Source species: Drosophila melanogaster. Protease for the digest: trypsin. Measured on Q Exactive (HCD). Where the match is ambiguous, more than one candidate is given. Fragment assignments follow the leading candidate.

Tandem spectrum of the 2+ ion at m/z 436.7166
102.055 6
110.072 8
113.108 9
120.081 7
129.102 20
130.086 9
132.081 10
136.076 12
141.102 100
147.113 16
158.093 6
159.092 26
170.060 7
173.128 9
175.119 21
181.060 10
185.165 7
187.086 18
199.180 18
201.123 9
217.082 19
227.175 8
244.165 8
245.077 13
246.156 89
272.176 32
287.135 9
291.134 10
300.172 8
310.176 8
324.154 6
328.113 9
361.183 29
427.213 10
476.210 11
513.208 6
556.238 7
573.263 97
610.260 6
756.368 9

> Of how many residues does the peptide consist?
Residue count: 7.

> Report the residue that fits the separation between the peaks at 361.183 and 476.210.
They sit 115.027 apart, and that matches aspartate (D) (residue mass 115.027).

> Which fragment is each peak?
y1: 175.119
y2: 246.156
y3: 361.183
y4: 476.210
y5: 573.263
y5²⁺: 287.135
b2: 300.172
y1-NH3: 158.093
y5-NH3: 556.238
a2: 272.176
internal PDD: 328.113
imm. W: 159.092

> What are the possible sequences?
{"IWPDDAR": "high, 99%"}

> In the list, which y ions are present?
y1, y2, y3, y4 and y5.

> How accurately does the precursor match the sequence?
We calculate m/z 436.7167, so the error is -0.2 ppm.

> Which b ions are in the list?
b2.